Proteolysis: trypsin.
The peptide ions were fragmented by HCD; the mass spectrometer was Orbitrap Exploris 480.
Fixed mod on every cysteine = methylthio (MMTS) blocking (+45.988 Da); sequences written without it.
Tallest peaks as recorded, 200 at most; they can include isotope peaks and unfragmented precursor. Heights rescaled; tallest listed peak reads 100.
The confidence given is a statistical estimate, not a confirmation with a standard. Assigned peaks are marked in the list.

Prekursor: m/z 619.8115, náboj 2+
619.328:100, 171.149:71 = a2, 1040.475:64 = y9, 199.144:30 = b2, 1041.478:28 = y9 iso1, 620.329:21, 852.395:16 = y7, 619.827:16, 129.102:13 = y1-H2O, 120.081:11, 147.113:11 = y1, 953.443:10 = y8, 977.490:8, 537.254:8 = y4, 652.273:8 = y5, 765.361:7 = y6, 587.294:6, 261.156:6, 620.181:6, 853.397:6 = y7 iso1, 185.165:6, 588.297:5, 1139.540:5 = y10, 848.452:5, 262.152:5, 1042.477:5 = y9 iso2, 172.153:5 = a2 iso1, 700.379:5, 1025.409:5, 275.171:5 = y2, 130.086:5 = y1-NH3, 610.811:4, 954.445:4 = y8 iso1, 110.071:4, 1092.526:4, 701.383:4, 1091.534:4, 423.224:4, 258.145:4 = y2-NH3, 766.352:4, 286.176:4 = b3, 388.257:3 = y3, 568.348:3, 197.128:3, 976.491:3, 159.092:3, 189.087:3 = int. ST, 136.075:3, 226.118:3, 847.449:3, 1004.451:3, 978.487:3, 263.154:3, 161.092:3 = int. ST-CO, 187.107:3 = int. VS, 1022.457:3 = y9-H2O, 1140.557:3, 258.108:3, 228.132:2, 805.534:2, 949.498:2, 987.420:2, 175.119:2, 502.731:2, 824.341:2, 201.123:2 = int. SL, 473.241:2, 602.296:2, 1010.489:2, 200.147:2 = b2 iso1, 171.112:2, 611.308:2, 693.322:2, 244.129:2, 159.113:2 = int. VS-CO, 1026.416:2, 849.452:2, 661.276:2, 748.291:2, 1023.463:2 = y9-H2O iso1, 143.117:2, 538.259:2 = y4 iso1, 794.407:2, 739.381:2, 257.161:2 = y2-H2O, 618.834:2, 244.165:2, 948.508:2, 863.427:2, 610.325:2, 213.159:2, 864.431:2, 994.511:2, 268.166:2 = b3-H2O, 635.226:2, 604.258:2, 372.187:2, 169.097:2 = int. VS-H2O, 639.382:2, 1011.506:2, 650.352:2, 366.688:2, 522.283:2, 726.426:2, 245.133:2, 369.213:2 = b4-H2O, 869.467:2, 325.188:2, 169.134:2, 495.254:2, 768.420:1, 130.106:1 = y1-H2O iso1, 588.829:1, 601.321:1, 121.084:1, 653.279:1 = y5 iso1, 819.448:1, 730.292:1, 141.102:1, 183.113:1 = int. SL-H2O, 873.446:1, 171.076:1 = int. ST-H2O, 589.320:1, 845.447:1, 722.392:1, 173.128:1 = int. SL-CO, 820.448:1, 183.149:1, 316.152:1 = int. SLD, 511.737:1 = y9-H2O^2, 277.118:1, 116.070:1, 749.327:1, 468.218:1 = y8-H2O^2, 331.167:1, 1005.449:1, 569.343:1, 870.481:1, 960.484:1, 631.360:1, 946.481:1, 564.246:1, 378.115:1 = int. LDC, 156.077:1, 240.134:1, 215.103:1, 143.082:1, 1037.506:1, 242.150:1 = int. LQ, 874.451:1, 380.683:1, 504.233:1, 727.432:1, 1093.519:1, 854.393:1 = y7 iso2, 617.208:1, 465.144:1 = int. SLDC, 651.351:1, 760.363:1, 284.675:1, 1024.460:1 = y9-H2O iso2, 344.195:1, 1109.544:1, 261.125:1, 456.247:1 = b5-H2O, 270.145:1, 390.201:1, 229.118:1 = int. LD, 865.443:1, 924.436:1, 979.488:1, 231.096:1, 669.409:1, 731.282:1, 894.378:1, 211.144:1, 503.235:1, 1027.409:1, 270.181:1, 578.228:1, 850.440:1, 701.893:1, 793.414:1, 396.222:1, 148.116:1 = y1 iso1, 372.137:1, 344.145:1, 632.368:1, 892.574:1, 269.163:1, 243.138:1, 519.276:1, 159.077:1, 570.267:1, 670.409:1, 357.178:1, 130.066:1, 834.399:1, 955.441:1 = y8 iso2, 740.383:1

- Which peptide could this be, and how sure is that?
  VVSTSLDCLQK 99%

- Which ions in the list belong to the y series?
  y1, y2, y3, y4, y5, y6, y7, y8, y9 and y10.